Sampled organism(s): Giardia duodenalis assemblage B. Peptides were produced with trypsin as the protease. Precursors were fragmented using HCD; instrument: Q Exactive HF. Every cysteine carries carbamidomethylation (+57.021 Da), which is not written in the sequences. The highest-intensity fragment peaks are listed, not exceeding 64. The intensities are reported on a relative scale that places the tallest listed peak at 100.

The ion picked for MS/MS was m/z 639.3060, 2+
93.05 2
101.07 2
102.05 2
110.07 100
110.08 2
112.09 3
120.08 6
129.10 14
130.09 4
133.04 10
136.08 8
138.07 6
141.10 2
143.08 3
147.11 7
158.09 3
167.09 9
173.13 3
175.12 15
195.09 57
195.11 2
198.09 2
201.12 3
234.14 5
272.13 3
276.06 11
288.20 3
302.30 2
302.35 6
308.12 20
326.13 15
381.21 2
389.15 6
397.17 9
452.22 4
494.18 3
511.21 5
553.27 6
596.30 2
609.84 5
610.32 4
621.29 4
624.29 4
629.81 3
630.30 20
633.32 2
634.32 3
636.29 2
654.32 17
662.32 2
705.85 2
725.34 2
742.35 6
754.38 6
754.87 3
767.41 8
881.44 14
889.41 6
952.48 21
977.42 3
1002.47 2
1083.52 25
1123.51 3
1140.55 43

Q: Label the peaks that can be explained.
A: 175.12 = y1; 452.22 = y3; 553.27 = y4; 654.32 = y5; 767.41 = y6; 881.44 = y7; 952.48 = y8; 1083.52 = y9; 1140.55 = y10; 195.09 = b2; 326.13 = b3; 397.17 = b4; 511.21 = b5; 624.29 = b6; 725.34 = b7; 158.09 = y1-NH3; 272.13 = y2-NH3; 1123.51 = y10-NH3; 308.12 = b3-H2O; 494.18 = b5-NH3; 167.09 = a2; 596.30 = a6; 630.30 = precursor-H2O^2; 110.07 = H immonium; 112.09 = R-NH3 immonium; 136.08 = Y immonium

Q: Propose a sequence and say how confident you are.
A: HGMANLTTYNR
Posterior probability: 99%

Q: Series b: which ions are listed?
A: b2, b3, b4, b5, b6 and b7.

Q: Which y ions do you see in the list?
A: y1, y3, y4, y5, y6, y7, y8, y9 and y10.

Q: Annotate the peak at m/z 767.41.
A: Identity of m/z 767.41: y6 - the last 6 residues (LTTYNR), charge 1+.

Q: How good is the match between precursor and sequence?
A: With a calculated m/z of 639.3064, the error comes to -0.6 ppm.